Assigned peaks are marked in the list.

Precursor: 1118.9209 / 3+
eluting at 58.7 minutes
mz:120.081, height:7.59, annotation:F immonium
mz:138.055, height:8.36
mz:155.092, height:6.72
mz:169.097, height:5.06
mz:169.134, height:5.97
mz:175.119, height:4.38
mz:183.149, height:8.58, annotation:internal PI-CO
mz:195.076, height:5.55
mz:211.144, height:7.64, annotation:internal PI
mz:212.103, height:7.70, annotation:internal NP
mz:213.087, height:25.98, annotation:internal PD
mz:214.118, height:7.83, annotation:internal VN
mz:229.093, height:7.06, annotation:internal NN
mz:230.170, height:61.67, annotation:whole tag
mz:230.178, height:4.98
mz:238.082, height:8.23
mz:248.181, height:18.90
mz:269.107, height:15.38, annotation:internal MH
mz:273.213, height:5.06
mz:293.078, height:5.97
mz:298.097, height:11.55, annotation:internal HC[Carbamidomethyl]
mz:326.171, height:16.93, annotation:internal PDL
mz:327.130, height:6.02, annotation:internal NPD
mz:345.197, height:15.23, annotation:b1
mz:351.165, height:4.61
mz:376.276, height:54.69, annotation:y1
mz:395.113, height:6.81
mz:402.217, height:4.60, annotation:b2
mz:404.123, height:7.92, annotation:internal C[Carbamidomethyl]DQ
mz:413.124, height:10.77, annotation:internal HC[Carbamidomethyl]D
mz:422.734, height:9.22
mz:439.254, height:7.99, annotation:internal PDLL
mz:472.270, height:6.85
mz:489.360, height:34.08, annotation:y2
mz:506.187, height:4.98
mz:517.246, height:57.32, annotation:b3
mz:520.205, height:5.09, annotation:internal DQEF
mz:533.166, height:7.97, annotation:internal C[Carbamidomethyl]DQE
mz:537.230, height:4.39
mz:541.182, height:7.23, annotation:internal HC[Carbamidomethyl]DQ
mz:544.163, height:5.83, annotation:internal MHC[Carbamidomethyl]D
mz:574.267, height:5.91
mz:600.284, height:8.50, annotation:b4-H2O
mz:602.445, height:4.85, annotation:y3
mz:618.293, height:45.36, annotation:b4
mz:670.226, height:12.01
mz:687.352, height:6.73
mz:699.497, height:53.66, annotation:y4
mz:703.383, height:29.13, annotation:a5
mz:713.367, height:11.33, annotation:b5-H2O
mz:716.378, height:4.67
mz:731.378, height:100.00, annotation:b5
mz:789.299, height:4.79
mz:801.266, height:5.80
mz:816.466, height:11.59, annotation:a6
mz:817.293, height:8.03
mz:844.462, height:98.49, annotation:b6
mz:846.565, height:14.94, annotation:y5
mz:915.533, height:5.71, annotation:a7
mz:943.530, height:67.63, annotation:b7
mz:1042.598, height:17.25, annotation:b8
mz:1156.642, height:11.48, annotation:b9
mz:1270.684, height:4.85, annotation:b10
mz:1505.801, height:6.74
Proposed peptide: [TMT6plex]-DGDTLIVVNNPDLLMHC[Carbamidomethyl]DQEFPILK[TMT6plex], probability 0.99
PTMs: a TMT 6/10/11-plex tag on the N-terminus, carbamidomethylation on C17 and a TMT 6/10/11-plex tag on K25 | Calculated monoisotopic mass: 3353.7405 Da | Precursor error: +0.1 ppm | Intensity explained: 84% | Backbone bonds with an ion: 15 of 24 | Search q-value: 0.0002 | Protein match: GPI alpha-1,4-mannosyltransferase I, stabilizing subunit (Pigx, Q60GF7) | Position in protein: 153-177 | Species: Rattus norvegicus | Precursor neutral mass: 3353.741 Da

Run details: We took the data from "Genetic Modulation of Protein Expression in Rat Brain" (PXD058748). Source organism: Rattus norvegicus. Experimental condition: material: whole brain. The sample was digested using trypsin. Instrument = Orbitrap Fusion; fragmentation = HCD.